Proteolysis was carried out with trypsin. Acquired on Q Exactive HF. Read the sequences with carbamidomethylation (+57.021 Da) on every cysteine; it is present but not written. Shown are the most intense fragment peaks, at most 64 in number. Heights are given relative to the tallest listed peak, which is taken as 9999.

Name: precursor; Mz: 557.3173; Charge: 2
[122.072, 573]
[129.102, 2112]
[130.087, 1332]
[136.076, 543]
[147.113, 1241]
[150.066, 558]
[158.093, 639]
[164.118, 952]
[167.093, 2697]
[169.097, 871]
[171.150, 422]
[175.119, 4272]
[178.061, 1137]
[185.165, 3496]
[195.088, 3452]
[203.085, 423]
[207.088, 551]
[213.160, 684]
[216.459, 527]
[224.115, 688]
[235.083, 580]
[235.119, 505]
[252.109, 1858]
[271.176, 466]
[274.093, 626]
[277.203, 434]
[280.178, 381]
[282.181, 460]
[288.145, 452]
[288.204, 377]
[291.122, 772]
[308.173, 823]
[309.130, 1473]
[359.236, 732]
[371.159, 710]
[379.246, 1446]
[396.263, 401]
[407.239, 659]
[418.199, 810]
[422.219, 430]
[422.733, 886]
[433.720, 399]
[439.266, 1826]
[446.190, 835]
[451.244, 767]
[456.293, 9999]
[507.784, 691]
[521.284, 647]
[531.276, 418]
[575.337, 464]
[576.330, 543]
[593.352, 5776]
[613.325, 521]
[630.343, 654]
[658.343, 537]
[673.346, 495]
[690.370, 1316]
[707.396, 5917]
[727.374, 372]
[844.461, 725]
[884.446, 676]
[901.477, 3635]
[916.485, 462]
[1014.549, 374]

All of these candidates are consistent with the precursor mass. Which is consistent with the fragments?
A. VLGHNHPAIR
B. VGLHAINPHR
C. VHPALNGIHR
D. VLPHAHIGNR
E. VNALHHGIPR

Choice A (VLGHNHPAIR).

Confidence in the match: 99%
Fragment matches: 158.093 y1-NH3+, 167.093 internal GH-CO, 169.097 internal PA, 175.119 y1+, 185.165 a2+, 195.088 internal GH, 213.160 b2+, 224.115 internal HN-CO, 235.119 internal HP, 252.109 internal HN, 271.176 y2-NH3+, 282.181 internal PAI, 288.204 y2+, 308.173 internal LGH, 309.130 internal GHN, 359.236 y3+, 379.246 a4+, 407.239 b4+, 422.733 y7++, 439.266 y4-NH3+, 446.190 internal GHNH, 451.244 y8++, 456.293 y4+, 507.784 y9++, 521.284 b5+, 576.330 y5-NH3+, 593.352 y5+, 658.343 b6+, 690.370 y6-NH3+, 707.396 y6+, 844.461 y7+, 884.446 y8-NH3+, 901.477 y8+